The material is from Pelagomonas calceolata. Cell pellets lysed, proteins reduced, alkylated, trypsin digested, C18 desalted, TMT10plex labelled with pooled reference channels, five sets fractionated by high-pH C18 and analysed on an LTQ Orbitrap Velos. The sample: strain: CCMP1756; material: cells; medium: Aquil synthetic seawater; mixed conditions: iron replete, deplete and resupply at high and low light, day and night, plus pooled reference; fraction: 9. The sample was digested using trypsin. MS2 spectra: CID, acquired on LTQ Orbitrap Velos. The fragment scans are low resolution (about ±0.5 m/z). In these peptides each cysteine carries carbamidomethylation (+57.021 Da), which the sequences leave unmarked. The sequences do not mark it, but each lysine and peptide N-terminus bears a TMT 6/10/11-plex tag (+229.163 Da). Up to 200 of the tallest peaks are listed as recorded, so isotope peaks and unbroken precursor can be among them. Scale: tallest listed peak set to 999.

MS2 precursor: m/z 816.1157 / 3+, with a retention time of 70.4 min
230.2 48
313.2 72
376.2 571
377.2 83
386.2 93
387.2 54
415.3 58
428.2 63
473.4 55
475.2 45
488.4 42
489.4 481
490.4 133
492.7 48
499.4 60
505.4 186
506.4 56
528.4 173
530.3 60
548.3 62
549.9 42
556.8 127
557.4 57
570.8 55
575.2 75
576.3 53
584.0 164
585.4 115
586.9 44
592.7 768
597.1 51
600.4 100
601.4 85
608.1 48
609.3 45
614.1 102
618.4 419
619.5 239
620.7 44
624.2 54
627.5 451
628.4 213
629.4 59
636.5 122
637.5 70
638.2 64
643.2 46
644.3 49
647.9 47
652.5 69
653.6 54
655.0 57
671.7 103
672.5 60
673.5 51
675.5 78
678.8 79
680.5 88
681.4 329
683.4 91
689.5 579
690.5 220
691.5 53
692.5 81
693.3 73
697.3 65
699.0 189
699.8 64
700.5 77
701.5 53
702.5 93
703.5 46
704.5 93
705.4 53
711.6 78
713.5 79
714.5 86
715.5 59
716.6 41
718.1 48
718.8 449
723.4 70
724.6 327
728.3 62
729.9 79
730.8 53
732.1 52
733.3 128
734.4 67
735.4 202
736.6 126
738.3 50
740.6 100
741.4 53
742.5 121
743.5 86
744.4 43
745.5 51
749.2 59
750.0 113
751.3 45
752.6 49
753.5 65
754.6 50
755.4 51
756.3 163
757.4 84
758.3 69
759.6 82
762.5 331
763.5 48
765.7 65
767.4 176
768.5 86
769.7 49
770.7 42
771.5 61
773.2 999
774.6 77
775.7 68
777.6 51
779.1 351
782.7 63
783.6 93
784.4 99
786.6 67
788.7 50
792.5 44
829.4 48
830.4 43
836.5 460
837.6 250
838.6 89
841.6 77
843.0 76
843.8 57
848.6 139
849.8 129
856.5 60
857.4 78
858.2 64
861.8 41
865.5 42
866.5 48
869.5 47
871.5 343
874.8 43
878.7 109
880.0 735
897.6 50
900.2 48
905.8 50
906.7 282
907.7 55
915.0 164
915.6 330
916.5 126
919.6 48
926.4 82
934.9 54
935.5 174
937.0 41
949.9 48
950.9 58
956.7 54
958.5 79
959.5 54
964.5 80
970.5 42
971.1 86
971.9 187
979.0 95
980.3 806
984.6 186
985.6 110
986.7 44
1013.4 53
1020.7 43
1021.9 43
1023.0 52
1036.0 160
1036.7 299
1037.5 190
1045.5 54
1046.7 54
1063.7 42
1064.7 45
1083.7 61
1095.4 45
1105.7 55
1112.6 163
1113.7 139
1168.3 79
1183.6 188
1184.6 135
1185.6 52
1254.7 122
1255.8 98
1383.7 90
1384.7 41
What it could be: {"NALVDNQQAAENLFAELK": "very strong, 99%"}
Monoisotopic mass: 2445.3269 Da
Mass error: -0.7 ppm
Bond coverage: 14 of 17
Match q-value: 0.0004
Protein's organism: Pelagomonas calceolata
Precursor neutral mass: 2445.325 Da
Order not fixed by the main ion series: N1-A2, V4-D5, N12-L13
Annotated peaks: 376.2 -> y1, 377.2 -> y1 13C, 415.3 -> b2, 489.4 -> y2, 490.4 -> y2 13C, 528.4 -> b3, 592.7 -> b9^2, 600.4 -> y3-18, 618.4 -> y3, 627.5 -> b4 or b10^2, 683.4 -> b11-18^2, 689.5 -> y4, 690.5 -> y4 13C, 692.5 -> b11^2, 740.6 -> b12-18^2, 742.5 -> b5, 836.5 -> y5, 837.6 -> y5 13C, 856.5 -> b6, 915.0 -> b15^2, 984.6 -> b7, 985.6 -> b7 13C, 1036.0 -> b17^2, 1063.7 -> y7, 1112.6 -> b8, 1113.7 -> b8 13C, 1183.6 -> b9, 1184.6 -> b9 13C, 1254.7 -> b10, 1255.8 -> b10 13C, 1383.7 -> b11, 1384.7 -> b11 13C